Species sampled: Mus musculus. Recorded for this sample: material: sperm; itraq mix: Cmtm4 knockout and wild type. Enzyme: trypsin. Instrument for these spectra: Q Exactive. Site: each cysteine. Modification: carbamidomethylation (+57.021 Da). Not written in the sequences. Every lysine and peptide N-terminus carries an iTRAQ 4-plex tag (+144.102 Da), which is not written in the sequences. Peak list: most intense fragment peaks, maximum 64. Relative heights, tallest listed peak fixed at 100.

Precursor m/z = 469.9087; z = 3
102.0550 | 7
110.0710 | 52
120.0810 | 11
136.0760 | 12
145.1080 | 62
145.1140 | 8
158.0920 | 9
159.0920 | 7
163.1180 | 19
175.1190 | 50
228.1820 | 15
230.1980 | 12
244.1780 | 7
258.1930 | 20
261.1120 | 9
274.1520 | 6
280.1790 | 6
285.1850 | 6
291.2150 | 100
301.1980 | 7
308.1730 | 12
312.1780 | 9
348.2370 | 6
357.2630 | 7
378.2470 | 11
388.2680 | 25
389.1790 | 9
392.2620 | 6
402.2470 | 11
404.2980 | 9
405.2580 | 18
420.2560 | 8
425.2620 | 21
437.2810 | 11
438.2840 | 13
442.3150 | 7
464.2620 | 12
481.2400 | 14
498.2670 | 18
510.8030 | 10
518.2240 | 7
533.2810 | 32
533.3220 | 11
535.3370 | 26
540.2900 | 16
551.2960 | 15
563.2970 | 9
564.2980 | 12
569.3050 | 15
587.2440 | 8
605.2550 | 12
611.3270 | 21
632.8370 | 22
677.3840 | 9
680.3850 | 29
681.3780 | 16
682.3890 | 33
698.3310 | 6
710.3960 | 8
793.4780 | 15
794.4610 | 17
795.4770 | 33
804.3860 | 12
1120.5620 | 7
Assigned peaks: 175.1190 is y1, 312.1780 is y2, 425.2620 is y3, 540.2900 is y4, 611.3270 is y5, 710.3960 is y6, 308.1730 is b1, 464.2620 is b3, 551.2960 is b4, 698.3310 is b5, 158.0920 is y1-NH3, 533.2810 is b4-H2O, 280.1790 is a1, 110.0710 is immonium H, 136.0760 is immonium Y, 145.1080 is intact tag
ID: YVGSM[Oxidation]VADIHR [99%]
Intensity explained: 33% | Cleavages seen: 9 of 10 | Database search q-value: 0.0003 | Protein match: Fructose-1,6-bisphosphatase 1 (Fbp1, Q9QXD6) | Taxon: Mus musculus | Neutral mass: 1406.704 Da | Order not fixed by the main ion series: V2-G3